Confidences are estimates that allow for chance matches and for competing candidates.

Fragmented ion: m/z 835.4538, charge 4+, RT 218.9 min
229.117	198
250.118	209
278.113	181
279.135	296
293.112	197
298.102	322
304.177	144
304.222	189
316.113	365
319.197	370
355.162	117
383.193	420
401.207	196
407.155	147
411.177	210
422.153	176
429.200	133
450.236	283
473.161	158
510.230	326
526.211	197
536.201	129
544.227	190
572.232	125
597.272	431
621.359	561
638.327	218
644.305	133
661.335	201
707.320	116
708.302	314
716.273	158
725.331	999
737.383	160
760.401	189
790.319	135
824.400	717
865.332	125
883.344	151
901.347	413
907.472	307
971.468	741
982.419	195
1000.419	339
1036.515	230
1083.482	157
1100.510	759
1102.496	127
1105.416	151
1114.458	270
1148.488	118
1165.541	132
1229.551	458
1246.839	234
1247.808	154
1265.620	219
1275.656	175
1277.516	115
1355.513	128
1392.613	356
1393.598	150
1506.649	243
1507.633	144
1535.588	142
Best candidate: VLLLLRPGTGLIPDHGLAPSGLC(+58.01)SYVKPEQH [60%]; alternatively none of these [40%]
Neutral mass: 3337.786 Da
What each peak is: y4 (510.230) | y5 (638.327) | y6 (737.383) | y9 (1148.488) | b12 (1246.839)

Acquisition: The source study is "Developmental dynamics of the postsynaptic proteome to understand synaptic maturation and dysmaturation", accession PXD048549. The study covers Callithrix jacchus and Mus musculus. The sample: health: normal; time: adult; extract: postsynaptic density fraction. Digested with trypsin. The fragmentation method was HCD, and the measurements were made on Q Exactive HF-X.